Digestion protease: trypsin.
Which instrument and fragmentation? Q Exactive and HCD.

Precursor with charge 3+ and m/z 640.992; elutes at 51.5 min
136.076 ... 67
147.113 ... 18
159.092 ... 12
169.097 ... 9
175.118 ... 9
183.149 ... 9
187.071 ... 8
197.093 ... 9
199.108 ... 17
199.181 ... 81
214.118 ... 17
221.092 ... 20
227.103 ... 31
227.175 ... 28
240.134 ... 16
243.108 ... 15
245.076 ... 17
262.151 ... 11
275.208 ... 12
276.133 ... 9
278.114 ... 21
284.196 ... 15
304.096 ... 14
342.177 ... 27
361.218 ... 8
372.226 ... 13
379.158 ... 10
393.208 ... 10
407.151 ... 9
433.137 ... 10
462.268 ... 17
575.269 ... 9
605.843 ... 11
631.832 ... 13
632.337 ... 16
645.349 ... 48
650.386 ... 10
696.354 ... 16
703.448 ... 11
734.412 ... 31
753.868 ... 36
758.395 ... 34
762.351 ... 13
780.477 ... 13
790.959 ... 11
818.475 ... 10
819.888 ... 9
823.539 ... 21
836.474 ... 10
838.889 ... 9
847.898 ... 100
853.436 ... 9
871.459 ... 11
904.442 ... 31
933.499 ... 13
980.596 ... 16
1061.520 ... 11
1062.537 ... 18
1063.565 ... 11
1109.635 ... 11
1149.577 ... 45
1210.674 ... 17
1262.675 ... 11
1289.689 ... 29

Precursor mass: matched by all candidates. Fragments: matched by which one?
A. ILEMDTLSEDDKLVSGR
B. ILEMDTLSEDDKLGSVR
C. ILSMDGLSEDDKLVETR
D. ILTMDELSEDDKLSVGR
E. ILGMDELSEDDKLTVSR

The answer is E. Compare the matched b and y ions: 4 for A, 5 for B, 4 for C, 4 for D and 17 for E.

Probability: 99%
Assignments:
175.12	y(1)
199.18	a(2)
227.18	b(2)
262.15	y(2)
284.20	b(3)
304.10	int GMD
361.22	y(3)
433.14	int GMDE
462.27	y(4)
631.83	y(11)^2
632.34	y(11)^2+i
696.35	y(12)^2
703.45	y(6)
753.87	y(13)^2
818.48	y(7)
838.89	y(15)-18^2
847.90	y(15)^2
904.44	y(16)^2
933.50	y(8)
1062.54	y(9)
1149.58	y(10)
1262.68	y(11)